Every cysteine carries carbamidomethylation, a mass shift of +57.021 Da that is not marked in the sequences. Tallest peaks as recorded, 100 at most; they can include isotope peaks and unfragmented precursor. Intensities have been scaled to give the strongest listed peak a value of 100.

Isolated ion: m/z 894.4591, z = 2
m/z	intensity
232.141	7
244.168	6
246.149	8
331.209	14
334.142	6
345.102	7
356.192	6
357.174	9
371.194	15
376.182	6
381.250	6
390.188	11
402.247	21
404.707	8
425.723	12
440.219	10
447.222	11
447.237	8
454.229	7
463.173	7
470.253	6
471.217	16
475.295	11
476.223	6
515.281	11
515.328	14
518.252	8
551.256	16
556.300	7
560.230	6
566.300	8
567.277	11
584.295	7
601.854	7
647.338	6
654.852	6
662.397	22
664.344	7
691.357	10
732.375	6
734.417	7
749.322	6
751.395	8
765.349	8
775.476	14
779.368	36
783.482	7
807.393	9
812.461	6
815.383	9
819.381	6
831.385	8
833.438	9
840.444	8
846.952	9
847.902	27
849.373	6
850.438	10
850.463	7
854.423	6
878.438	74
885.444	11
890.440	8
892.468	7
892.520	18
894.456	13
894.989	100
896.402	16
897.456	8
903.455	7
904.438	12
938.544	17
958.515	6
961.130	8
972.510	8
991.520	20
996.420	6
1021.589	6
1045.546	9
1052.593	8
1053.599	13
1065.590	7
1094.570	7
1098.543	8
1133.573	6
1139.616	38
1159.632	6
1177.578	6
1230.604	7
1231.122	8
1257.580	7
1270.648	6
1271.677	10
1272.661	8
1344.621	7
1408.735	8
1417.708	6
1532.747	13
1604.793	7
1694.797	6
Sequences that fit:
  LAADFMSNYIFLAVGR, firm, 99%
PTMs: none; Calculated mass: 1786.9076 Da; Error: -2.2 ppm; Backbone bonds with an ion: 12 of 15; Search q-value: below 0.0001; Residues the ladder does not order: L1-A3, G15-R16
Peak assignments: 232.141 [y2]; 331.209 [y3]; 371.194 [b4]; 402.247 [y4]; 515.328 [y5]; 518.252 [b5]; 662.397 [y6]; 775.476 [y7]; 885.444 [precursor-H2O(2+)]; 894.456 [precursor(2+)]; 938.544 [y8]; 996.420 [b9-NH3]; 1052.593 [y9]; 1139.616 [y10]; 1270.648 [y11]; 1417.708 [y12]; 1532.747 [y13]

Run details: The sample is from Arabidopsis thaliana. Conditions of this sample: extract: IgG bead affinity purification, in-gel tryptic digest. Protein cleavage by trypsin. The instrument in this experiment was maXis.